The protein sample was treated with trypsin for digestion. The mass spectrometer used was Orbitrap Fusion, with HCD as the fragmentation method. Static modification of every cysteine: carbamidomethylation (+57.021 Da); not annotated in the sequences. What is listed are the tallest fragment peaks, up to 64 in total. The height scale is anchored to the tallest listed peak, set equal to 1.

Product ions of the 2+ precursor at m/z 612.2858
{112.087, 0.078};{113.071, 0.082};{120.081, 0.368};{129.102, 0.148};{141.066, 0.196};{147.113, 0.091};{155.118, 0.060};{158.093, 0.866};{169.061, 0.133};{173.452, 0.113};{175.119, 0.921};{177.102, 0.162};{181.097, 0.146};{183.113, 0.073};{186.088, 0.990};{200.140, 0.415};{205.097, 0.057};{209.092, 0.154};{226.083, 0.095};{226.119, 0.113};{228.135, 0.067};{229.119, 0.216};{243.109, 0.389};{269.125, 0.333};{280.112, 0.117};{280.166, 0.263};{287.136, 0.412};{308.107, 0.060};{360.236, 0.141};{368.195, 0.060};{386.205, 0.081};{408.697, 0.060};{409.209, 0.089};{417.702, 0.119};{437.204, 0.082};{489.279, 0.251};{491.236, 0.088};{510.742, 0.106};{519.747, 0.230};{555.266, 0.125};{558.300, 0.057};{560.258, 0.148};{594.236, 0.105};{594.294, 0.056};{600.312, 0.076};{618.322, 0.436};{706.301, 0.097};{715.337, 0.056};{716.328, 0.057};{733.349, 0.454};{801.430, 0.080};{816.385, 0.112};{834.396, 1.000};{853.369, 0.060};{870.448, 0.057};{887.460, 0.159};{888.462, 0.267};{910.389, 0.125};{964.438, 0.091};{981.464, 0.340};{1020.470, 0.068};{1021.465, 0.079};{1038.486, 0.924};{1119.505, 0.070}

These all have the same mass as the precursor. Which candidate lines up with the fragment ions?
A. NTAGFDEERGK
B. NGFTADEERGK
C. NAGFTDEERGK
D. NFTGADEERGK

Candidate C.

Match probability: 0.99
Annotation: 112.087 imm. R-17, 120.081 imm. F, 129.102 y1-18, 147.113 y1, 158.093 a2, 169.061 b2-17, 177.102 GF-28 internal, 186.088 b2, 205.097 GF internal, 226.083 b3-17, 243.109 b3, 360.236 y3, 408.697 y7-18^2, 417.702 y7^2, 489.279 y4, 491.236 y8^2, 510.742 y9-18^2, 519.747 y9^2, 555.266 y10^2, 600.312 y5-18, 618.322 y5, 715.337 y6-18, 716.328 y6-17, 733.349 y6, 816.385 y7-18, 834.396 y7, 964.438 y8-17, 981.464 y8, 1020.470 y9-18, 1021.465 y9-17, 1038.486 y9